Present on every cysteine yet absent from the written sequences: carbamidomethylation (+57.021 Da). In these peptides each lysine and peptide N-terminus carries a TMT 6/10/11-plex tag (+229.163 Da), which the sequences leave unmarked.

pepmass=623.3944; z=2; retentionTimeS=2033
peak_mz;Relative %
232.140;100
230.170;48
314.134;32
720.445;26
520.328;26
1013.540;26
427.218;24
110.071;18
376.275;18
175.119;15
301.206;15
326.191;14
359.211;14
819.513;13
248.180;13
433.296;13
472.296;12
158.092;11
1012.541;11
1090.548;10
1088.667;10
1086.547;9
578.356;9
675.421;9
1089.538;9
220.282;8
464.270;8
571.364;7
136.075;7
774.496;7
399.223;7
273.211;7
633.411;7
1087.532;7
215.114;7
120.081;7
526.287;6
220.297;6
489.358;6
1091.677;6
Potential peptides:
#1 EIVGELK [leaning]
Precursor neutral mass: 1244.774 Da
Peaks accounted for:
* 230.170 = tag ion
* 359.211 = b1
* 376.275 = y1
* 472.296 = b2
* 489.358 = y2
* 571.364 = b3
* 675.421 = y4
* 774.496 = y5

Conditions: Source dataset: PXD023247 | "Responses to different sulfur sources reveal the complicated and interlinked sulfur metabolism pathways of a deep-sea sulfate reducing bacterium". Sample origin: Oceanidesulfovibrio marinus. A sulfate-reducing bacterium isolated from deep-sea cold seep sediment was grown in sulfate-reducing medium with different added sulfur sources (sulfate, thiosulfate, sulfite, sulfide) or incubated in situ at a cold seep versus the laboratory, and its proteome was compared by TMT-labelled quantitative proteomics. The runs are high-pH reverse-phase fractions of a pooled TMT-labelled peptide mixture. Conditions of this sample: run type: fraction series; strain: CS1; material: cells. Proteins were digested with trypsin. The measurements used Q Exactive Plus as the mass spectrometer and HCD for fragmentation.